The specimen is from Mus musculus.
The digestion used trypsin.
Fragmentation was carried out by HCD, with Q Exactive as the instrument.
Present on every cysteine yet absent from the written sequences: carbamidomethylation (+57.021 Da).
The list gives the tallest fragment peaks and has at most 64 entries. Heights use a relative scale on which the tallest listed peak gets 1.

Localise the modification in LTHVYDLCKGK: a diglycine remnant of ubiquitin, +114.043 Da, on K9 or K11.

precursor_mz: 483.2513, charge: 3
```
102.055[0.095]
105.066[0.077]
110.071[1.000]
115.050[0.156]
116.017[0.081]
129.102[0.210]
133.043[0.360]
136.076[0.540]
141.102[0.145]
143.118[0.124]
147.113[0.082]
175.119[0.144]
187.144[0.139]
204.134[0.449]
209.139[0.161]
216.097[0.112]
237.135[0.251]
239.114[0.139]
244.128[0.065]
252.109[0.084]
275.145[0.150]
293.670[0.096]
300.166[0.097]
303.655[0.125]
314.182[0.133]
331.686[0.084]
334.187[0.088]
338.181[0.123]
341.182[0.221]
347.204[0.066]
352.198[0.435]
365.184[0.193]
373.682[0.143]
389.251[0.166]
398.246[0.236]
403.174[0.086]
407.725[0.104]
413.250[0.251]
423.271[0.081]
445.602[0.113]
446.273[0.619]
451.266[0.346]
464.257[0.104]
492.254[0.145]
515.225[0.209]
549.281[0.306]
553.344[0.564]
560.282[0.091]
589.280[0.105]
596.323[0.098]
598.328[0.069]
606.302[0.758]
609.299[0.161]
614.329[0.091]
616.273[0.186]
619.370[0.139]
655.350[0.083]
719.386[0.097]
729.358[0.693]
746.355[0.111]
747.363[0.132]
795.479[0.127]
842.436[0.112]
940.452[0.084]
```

Putting the modification on K9 matches y1 at 147.113 and y2 at 204.134; putting it on K11 does not. The location is K9: LTHVYDLCK(+114.04)GK.

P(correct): 99%
Ion assignments: {"Imm-H": 110.071, "y1-H2O": 129.102, "Imm-C(cam)": 133.043, "Imm-Y": 136.076, "y1": 147.113, "a2": 187.144, "y2": 204.134, "int HV-CO": 209.139, "int HV": 237.135, "int TH": 239.114, "int K(+114.04)G": 300.166, "y4^2": 303.655, "b3-H2O": 334.187, "int THV": 338.181, "b3": 352.198, "b6^2": 365.184, "int CK(+114.04)": 403.174, "a4": 423.271, "y3": 446.273, "b4": 451.266, "int HVYD": 515.225, "y4-NH3": 589.280, "b5-H2O": 596.323, "y4": 606.302, "b5": 614.329, "y5": 719.386, "b6": 729.358, "b7": 842.436}